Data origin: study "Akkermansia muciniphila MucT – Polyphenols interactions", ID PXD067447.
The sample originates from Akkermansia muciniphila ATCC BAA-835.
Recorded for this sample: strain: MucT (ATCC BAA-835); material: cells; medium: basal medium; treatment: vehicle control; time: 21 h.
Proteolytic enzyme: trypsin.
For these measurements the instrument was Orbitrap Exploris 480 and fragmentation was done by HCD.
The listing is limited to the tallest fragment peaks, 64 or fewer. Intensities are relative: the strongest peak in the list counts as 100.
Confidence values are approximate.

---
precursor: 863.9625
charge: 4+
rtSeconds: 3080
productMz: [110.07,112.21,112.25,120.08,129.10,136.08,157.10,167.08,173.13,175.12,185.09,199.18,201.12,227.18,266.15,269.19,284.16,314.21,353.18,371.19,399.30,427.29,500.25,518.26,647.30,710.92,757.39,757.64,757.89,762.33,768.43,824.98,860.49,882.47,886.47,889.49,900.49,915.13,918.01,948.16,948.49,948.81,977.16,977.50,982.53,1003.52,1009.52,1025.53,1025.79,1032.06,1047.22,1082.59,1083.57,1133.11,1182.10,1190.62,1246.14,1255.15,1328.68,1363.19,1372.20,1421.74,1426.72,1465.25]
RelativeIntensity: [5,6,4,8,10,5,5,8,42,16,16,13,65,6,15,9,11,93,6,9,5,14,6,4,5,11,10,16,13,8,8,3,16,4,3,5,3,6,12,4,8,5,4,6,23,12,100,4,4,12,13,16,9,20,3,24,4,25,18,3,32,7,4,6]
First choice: SIIIPSVSFEDTTVEDAIDYLRKKSIELDR
Posterior probability: 99%
Elemental formula: C153H250N38O52; Monoisotopic mass: 3451.8086 Da; Precursor mass error: +3.5 ppm; Matched intensity: 83%; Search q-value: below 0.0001; Residues whose order the peaks leave open: S1-I2, D16-A17, Y20-K23, K24-D29
Assigned peaks: 120.08 [imm(F)]; 136.08 [imm(Y)]; 157.10 [int PS-28]; 167.08 [int PS-18]; 173.13 [a2]; 175.12 [y1]; 185.09 [int PS]; 199.18 [int II-28]; 201.12 [b2]; 227.18 [int II]; 266.15 [int PSV-18]; 284.16 [int PSV]; 314.21 [b3]; 371.19 [int PSVS]; 399.30 [a4]; 427.29 [b4]; 518.26 [int PSVSF]; 647.30 [int PSVSFE]; 710.92 [y11^2+]; 768.43 [y12^2+]; 824.98 [y13^2+]; 860.49 [y7]; 915.13 [y23^3+]; 918.01 [y15^2+]; 948.16 [y24^3+]; 948.49 [y24^3+ 13C]; 977.16 [y25^3+]; 982.53 [y16^2+]; 1009.52 [y26^3+]; 1032.06 [y17^2+]; 1047.22 [y27^3+]; 1082.59 [y18^2+]; 1133.11 [y19^2+]; 1182.10 [y20-17^2+]; 1190.62 [y20^2+]; 1246.14 [y21-18^2+]; 1255.15 [y21^2+]; 1328.68 [y22^2+]; 1363.19 [y23-18^2+]; 1372.20 [y23^2+]; 1421.74 [y24^2+]; 1465.25 [y25^2+]